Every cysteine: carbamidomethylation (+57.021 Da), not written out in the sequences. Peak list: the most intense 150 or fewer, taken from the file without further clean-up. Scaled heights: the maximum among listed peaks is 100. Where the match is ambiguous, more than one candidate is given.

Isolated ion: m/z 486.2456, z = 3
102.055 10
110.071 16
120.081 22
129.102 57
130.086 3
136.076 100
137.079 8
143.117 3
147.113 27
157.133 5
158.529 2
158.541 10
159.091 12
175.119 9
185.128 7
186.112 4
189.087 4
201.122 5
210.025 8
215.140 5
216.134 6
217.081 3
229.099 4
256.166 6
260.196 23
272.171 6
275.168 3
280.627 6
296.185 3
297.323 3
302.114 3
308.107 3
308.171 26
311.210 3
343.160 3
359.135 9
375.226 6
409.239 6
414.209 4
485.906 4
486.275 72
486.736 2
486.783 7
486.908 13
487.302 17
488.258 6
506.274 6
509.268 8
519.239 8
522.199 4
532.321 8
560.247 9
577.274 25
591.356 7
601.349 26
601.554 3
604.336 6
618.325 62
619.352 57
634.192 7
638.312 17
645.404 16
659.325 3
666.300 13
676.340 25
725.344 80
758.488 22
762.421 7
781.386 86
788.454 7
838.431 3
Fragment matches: 129.102 y(1)-H2O, 130.086 y(1)-NH3, 136.076 Y immonium, 137.079 Y immonium+i, 147.113 y(1), 159.091 W immonium, 260.196 y(2), 280.627 b(6)-NH3²⁺, 302.114 internal WD, 359.135 internal GWD, 375.226 y(3), 522.199 internal YGWD, 560.247 b(6)-NH3, 577.274 b(6), 618.325 y(5), 676.340 b(7), 781.386 y(6)
Peptide call: YKGNGGVYGWDLK, probability 0.99
Chemical formula: C68H97N17O19; Matched intensity: 43%; Bonds covered: 6 of 12; Protein match: Dolichol-phosphate mannosyltransferase subunit 1 (DPM1, O60762); Position in protein: 148-160; Residues whose order the peaks leave open: Y1-G6, G9-W10

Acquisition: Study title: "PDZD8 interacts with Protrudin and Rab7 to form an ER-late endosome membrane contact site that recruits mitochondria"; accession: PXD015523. Species: Homo sapiens. Conditions of this sample: strain: HCT116; material: cells; treatment: DSP crosslinking; extract: immunoprecipitation, on-bead tryptic digest. Protease used: trypsin. The data come from Q Exactive Plus. Charge deconvolution was applied to those fragments whose charge was readable.